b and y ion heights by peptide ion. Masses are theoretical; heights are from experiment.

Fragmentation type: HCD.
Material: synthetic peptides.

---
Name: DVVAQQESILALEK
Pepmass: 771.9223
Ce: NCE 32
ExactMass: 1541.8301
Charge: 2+
mz_array: [147.11, 215.10, 276.16, 314.17, 385.21, 389.24, 460.28, 513.27, 573.36, 579.82, 615.34, 641.33, 686.44, 770.37, 773.48, 902.52, 1030.58, 1158.64, 1229.67, 1328.74]
intensity_array: [19, 100, 22, 52, 11, 23, 32, 2, 37, 2, 2, 4, 9, 4, 26, 24, 22, 11, 35, 7]
ann: ["y1", "b2", "y2", "b3", "b4", "y3", "y4", "b5", "y5", "y10++", "y11++", "b6", "y6", "b7", "y7", "y8", "y9", "y10", "y11", "y12"]

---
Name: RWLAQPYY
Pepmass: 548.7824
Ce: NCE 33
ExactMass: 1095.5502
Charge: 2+
mz_array: [182.08, 264.16, 328.19, 345.14, 376.71, 442.20, 456.27, 527.31, 655.37, 915.48]
intensity_array: [14, 4, 5, 9, 1, 12, 8, 24, 100, 9]
ann: ["y1", "b4++", "b5++", "y2", "b6++", "y3", "b3", "b4", "b5", "b7"]

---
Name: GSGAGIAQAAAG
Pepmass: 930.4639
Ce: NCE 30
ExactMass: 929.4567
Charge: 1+
mz_array: [147.08, 273.12, 330.14, 417.21, 443.22, 488.25, 514.26, 642.32, 713.36, 784.39, 855.43]
intensity_array: [22, 42, 41, 42, 99, 34, 75, 37, 100, 62, 41]
ann: ["y2", "b4", "b5", "y5", "b6", "y6", "b7", "b8", "b9", "b10", "b11"]

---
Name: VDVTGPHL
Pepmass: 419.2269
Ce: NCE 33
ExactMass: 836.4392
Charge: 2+
mz_array: [132.10, 215.10, 269.16, 314.17, 366.21, 423.24, 524.28, 623.35, 738.38]
intensity_array: [5, 76, 46, 4, 52, 63, 100, 77, 99]
ann: ["y1", "b2", "y2", "b3", "y3", "y4", "y5", "y6", "y7"]

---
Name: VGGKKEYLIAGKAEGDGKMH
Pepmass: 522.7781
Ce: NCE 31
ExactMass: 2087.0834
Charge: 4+
mz_array: [156.08, 157.10, 236.62, 287.12, 322.64, 367.51, 381.71, 405.20, 422.68, 438.25, 439.26, 470.31, 472.23, 482.28, 486.73, 494.79, 515.24, 530.31, 539.63, 550.76, 587.26, 599.35, 601.33, 607.30, 644.28, 644.67, 645.01, 663.68, 663.85, 745.38, 762.41, 773.32, 808.94, 809.90, 844.36, 873.95, 875.50]
intensity_array: [73, 8, 8, 10, 2, 2, 5, 10, 3, 20, 3, 2, 10, 3, 5, 10, 29, 3, 2, 100, 3, 3, 3, 61, 14, 12, 14, 61, 8, 3, 7, 7, 3, 3, 15, 2, 12]
ann: ["y1", "b2", "y4++", "y2", "y6++", "y11+++", "b7++", "y12+++", "y8++", "b8++", "b13+++", "b5", "y4", "b14+++", "y9++", "b9++", "y10++", "b10++", "b16+++", "y11++", "y5", "b6", "b18+++", "y12++", "y6", "y18+++", "b19+++", "y19+++", "y13++", "y14++", "b7", "y7", "b16++", "y15++", "y8", "y16++", "b8"]

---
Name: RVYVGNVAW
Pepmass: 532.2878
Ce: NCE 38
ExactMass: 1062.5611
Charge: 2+
mz_array: [205.10, 256.18, 276.13, 288.17, 394.72, 419.24, 518.31, 575.33, 689.37, 788.44, 859.48]
intensity_array: [49, 2, 18, 2, 2, 6, 9, 14, 100, 28, 29]
ann: ["y1", "b2", "y2", "b5++", "b7++", "b3", "b4", "b5", "b6", "b7", "b8"]

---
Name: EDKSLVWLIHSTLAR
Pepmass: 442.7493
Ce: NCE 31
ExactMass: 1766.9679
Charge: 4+
mz_array: [175.12, 187.09, 246.16, 342.69, 359.24, 366.21, 373.17, 399.24, 455.78, 460.20, 460.29, 547.32, 548.82, 573.29, 598.35, 672.36, 684.38, 797.46, 910.55]
intensity_array: [12, 12, 6, 100, 9, 2, 5, 46, 47, 6, 19, 92, 75, 26, 5, 7, 85, 46, 12]
ann: ["y1", "b3++", "y2", "y6++", "y3", "y9+++", "b3", "y7++", "y8++", "b4", "y4", "y5", "y9++", "b5", "y10++", "b6", "y6", "y7", "y8"]

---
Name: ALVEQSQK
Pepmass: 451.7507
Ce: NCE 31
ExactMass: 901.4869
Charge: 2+
mz_array: [147.11, 185.13, 275.17, 284.20, 359.69, 362.20, 490.26, 619.30, 718.37, 831.46]
intensity_array: [17, 60, 11, 3, 3, 32, 24, 67, 100, 8]
ann: ["y1", "b2", "y2", "b3", "y6++", "y3", "y4", "y5", "y6", "y7"]

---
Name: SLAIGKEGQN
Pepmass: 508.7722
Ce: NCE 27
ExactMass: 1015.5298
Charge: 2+
mz_array: [133.06, 201.12, 272.16, 373.20, 385.24, 408.71, 447.18, 465.26, 575.28, 632.30, 745.38, 816.42, 884.48]
intensity_array: [10, 100, 87, 8, 8, 9, 2, 1, 6, 98, 45, 74, 3]
ann: ["y1", "b2", "b3", "y7++", "b4", "y8++", "y4", "y9++", "y5", "y6", "y7", "y8", "b9"]

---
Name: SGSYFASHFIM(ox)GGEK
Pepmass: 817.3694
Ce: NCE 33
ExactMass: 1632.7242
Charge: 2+
mz_array: [145.06, 147.11, 232.09, 276.16, 333.18, 390.20, 395.16, 467.73, 511.24, 537.23, 542.22, 546.76, 613.26, 620.29, 650.32, 701.83, 745.34, 773.85, 797.39, 837.35, 934.45, 984.42, 1021.48, 1092.51, 1097.51, 1239.58, 1244.54, 1358.58, 1402.65, 1487.63]
intensity_array: [31, 56, 100, 17, 23, 89, 35, 15, 15, 61, 18, 14, 9, 38, 45, 11, 16, 5, 62, 35, 59, 42, 76, 66, 25, 33, 10, 7, 5, 8]
ann: ["b2", "y1", "b3", "y2", "y3", "y4", "b4", "y8++", "y9++", "y5", "b5", "y10++", "b6", "y11++", "y6", "y12++", "y13++", "y14++", "y7", "b8", "y8", "b9", "y9", "y10", "b10", "y11", "b11", "b13", "y12", "b14"]